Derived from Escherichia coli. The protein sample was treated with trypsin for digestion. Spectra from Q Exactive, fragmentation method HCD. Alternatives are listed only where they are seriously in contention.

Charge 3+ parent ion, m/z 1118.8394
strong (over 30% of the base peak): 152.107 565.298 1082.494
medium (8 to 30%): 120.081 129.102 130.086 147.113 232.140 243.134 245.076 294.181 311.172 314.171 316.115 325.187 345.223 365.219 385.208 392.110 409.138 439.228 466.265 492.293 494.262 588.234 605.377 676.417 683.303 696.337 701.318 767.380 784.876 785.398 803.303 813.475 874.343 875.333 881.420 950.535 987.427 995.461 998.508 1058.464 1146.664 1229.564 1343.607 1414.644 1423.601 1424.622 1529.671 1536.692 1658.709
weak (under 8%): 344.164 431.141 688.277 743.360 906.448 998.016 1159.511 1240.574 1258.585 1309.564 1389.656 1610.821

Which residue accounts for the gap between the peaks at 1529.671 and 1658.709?
A difference of 129.038 is observed; it matches glutamate (E), residue mass 129.043.

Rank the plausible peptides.
* DEADEKDAIATVNK(+68.03)QEDANFSNNAMAEAFK	very high, 99%

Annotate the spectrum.
120.081 imm F, 129.102 y1-H2O, 130.086 y1-NH3, 147.113 y1, 245.076 b2, 294.181 y2, 311.172 int(NK(+68.03)), 316.115 b3, 325.187 int(K(+68.03)Q), 365.219 y3, 431.141 b4, 439.228 int(NK(+68.03)Q), 494.262 y4, 565.298 y5, 688.277 b6, 696.337 y6, 767.380 y7, 784.876 b14++, 803.303 b7, 874.343 b8, 881.420 y8, 987.427 b9, 995.461 y9, 1058.464 b10, 1082.494 y10, 1159.511 b11, 1229.564 y11, 1240.574 b12-H2O, 1258.585 b12, 1343.607 y12, 1389.656 y25-NH3++, 1414.644 y13, 1529.671 y14, 1658.709 y15

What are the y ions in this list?
y1, y2, y3, y4, y5, y6, y7, y8, y9, y10, y11, y12, y13, y14 and y15.

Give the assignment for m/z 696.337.
Identity of m/z 696.337: y6 - the last 6 residues (MAEAFK), charge 1+.

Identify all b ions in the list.
b2, b3, b4, b6, b7, b8, b9, b10, b11, b12 and b14.